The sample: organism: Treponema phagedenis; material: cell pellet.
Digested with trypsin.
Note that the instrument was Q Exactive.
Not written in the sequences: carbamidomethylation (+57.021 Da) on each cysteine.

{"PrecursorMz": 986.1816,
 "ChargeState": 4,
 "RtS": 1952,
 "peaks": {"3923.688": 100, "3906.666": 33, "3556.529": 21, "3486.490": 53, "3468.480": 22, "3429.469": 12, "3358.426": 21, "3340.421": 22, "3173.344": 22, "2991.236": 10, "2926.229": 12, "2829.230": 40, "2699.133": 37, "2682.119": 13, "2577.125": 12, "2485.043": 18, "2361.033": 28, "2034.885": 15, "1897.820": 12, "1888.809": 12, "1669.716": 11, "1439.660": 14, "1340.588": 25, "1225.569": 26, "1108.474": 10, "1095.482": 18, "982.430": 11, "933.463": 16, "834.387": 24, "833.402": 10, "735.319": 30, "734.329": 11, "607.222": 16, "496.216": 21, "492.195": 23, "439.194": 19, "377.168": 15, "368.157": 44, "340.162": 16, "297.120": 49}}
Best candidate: QQGAAGAGQTQDGGHTDAGPTHGTADDVDYEVVKDN[+0.9840]DDK - 90%
Modifications: deamidation on N36
Chemical formula: C159H241N49O69
Mass error: +3.0 ppm
Backbone bonds with an ion: 15 of 38
Protein match: Chaperone protein DnaK (dnaK, A0A0B7GVT9)
Location: 599-637
Observed mass: 3940.697 Da
Order not shown by the fragments: Q1-A5, G8-Q9, T10-D12, G13-A25, Y30-E31, D37-K39
Ion assignments: [(377.17, "y3"), (492.20, "y4"), (607.22, "y5"), (735.32, "y6"), (834.39, "y7"), (933.46, "y8"), (1225.57, "y10"), (1340.59, "y11"), (1439.66, "y12"), (1669.72, "y14"), (2829.23, "y27"), (3173.34, "y30"), (3358.43, "y32"), (3429.47, "y33"), (3486.49, "y34"), (2926.23, "y28-H2O"), (3340.42, "y32-H2O"), (3468.48, "y34-H2O"), (297.12, "b3-NH3"), (439.19, "b5-NH3"), (496.22, "b6-NH3"), (1095.48, "b12-H2O"), (1888.81, "b21-H2O"), (2485.04, "b27-H2O"), (2699.13, "b29-H2O"), (2991.24, "b31-H2O")]